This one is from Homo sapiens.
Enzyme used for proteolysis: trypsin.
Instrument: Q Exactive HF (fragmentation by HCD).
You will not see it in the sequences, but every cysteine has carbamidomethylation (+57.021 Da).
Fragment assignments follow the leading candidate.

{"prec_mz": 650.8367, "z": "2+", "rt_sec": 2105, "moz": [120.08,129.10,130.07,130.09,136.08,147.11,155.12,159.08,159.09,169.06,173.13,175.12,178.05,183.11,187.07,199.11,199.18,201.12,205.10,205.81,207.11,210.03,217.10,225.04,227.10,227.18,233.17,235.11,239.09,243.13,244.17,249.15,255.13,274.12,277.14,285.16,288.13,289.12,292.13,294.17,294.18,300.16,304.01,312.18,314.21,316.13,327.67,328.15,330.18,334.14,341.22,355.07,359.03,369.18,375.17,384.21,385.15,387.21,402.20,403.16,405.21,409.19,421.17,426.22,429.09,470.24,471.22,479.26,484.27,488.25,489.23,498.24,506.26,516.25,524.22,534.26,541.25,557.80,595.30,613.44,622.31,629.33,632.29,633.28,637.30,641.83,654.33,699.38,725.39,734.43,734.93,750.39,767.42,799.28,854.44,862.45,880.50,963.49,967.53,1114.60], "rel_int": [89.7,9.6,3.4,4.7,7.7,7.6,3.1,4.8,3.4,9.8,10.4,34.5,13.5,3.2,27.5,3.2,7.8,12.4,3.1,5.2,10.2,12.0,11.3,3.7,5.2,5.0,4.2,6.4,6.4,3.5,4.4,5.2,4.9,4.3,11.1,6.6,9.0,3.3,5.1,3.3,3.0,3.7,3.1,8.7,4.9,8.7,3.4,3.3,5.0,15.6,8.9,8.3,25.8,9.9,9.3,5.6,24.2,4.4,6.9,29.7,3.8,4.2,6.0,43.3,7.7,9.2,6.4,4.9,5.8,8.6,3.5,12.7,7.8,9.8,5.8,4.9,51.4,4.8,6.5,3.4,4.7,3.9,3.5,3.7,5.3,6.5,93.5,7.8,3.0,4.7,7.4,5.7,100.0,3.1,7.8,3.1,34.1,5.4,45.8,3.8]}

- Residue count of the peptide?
  The peptide is 11 residues long.

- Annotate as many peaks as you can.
  120.08  imm. F
159.08  a2
169.06  b2-H2O
173.13  internal SL-CO
175.12  y1
183.11  internal SL-H2O
187.07  b2
199.18  internal LL-CO
201.12  internal SL
205.10  internal GF
207.11  internal FS-CO
217.10  internal FS-H2O
227.18  internal LL
235.11  internal FS
274.12  internal GFS-H2O
292.13  internal GFS
294.17  y2-H2O
312.18  y2
314.21  internal SLL
316.13  b3-H2O
327.67  y5^2+
334.14  b3
384.21  y6^2+
403.16  b4-H2O
405.21  internal GFSL
409.19  y3-NH3
421.17  b4
426.22  y3
484.27  y8^2+
506.26  a5
516.25  b5-H2O
524.22  y4-NH3
534.26  b5
541.25  y4
557.80  y9^2+
629.33  b6-H2O
637.30  y5-NH3
641.83  precursor-H2O^2+
654.33  y5
750.39  y6-NH3
767.42  y6
880.50  y7
967.53  y8
1114.60  y9

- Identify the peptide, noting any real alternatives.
  1. EGFSLLIDNHR [almost certain, 99%]

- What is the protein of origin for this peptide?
  Zona pellucida sperm-binding protein 2 (ZP2, Q05996), residues 205 to 215.